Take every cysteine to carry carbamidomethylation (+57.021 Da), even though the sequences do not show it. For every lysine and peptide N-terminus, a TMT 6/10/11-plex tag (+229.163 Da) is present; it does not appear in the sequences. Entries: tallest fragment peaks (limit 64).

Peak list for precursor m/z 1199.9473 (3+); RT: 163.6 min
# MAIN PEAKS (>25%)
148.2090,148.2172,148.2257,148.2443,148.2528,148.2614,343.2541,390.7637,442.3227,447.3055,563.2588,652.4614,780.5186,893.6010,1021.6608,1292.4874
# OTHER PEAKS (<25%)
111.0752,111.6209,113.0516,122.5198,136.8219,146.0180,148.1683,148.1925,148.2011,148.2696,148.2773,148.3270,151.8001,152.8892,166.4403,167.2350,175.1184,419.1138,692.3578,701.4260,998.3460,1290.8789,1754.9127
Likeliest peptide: LVPLQIQLTTLGNLTPSSTVFFCCDMQER
Reliability: very likely
PTMs: only the fixed ones
Elemental formula: C155[13C]4H258N39[15N]O48S3
Monoisotopic mass: 3596.8244 Da
Error: -1.2 ppm
From protein: Isochorismatase domain-containing protein 1 (ISOC1, A0ABI7Y884)
Organism: Felis catus
Precursor neutral mass: 3596.820 Da
Residues the ladder does not order: P3-L4, L8-V20, C23-D25, M26-E28
Ions assigned:
780.5186	b5
442.3227	b2
893.6010	b6
652.4614	b4
343.2541	b1
1021.6608	b7
563.2588	y4
1292.4874	y9
998.3460	y7
175.1184	y1

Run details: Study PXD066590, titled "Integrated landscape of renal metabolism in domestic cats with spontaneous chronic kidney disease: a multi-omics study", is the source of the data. Sample: Felis catus. Recorded for this sample: material: kidney medulla. Proteolytic enzyme: trypsin. Instrument used: Orbitrap Fusion Lumos.